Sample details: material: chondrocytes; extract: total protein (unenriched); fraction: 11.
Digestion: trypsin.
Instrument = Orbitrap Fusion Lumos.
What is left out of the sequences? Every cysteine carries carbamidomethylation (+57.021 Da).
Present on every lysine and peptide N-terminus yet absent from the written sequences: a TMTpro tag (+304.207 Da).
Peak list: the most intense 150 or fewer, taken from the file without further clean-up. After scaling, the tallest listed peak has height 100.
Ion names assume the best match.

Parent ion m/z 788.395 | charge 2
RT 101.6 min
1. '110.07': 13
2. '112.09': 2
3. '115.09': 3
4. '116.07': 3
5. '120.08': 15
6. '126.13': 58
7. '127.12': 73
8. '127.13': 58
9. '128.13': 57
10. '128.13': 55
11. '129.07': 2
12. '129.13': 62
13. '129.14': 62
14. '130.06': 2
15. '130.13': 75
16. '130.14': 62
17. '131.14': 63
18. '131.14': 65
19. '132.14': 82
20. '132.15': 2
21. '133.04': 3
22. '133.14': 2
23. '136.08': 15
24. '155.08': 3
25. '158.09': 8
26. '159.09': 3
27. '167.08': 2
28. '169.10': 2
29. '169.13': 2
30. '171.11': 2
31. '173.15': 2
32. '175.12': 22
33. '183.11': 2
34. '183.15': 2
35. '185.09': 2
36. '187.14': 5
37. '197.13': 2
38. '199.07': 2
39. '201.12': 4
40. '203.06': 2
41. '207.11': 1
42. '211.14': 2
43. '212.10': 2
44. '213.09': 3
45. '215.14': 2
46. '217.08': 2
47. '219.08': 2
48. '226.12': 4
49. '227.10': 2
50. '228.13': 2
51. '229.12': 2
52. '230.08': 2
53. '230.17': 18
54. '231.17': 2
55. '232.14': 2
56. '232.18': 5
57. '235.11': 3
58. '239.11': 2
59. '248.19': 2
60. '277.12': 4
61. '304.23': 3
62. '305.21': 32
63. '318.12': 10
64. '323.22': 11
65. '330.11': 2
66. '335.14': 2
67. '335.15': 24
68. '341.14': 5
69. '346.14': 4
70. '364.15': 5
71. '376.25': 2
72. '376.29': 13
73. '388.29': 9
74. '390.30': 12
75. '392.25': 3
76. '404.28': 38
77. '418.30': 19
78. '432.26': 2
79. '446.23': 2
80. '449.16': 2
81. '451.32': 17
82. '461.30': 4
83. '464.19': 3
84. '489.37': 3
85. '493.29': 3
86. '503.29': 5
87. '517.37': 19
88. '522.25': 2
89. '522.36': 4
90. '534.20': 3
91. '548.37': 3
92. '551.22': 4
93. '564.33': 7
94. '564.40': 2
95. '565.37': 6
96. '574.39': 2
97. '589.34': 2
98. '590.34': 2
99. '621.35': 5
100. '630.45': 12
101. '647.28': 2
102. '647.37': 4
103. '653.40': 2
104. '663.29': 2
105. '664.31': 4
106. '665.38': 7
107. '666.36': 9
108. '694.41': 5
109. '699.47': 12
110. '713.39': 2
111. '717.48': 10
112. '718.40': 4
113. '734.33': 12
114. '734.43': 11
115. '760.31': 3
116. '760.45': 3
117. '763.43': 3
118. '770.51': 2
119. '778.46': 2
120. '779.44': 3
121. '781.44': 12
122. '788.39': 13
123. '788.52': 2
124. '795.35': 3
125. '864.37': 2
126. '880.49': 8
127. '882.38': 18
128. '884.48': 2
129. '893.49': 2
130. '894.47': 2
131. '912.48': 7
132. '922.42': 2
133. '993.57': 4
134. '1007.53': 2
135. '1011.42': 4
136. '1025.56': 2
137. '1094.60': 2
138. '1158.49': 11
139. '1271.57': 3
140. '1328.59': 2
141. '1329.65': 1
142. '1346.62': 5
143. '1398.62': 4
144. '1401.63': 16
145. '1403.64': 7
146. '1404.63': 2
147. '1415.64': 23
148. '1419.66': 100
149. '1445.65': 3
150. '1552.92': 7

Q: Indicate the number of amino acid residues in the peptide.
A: A total of 10 residues.

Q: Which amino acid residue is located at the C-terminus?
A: R = arginine.

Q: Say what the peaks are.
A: y1 +R at 175.12, y2 +C at 335.15, y3 +E at 464.19, y4 +S at 551.22, y5 +L at 664.31, y6 +M at 795.35, y7 +S at 882.38, y8 +E at 1011.42, y9 +F at 1158.49, b1 +L at 418.30, b2 +F at 565.37, b3 +E at 694.41, b4 +S at 781.44, b5 +M at 912.48, b6 +L at 1025.56, y1-NH3 at 158.09, y2-NH3 at 318.12, y4-NH3 at 534.20, y5-NH3 at 647.28, y7-H2O at 864.37, b4-H2O at 763.43, b5-H2O at 894.47, a1 at 390.30, a5 at 884.48, p++ at 788.39, int. FES-H2O at 346.14, int. FES at 364.15, immonium R-NH3 at 112.09, immonium F at 120.08, immonium C(cam) at 133.04, cleaved tag at 305.21, tag reporter at 126.13, tag reporter at 127.12, tag reporter at 127.13, tag reporter at 128.13, tag reporter at 128.13, tag reporter at 129.13, tag reporter at 129.14, tag reporter at 130.13, tag reporter at 130.14, tag reporter at 131.14, tag reporter at 131.14, tag reporter at 132.14, tag reporter at 132.15, tag reporter at 133.14

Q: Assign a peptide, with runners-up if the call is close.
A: LFESMLSECR [secure, 99%]

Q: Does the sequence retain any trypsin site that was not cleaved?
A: Count: 0.

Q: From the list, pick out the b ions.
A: b1, b2, b3, b4, b5 and b6.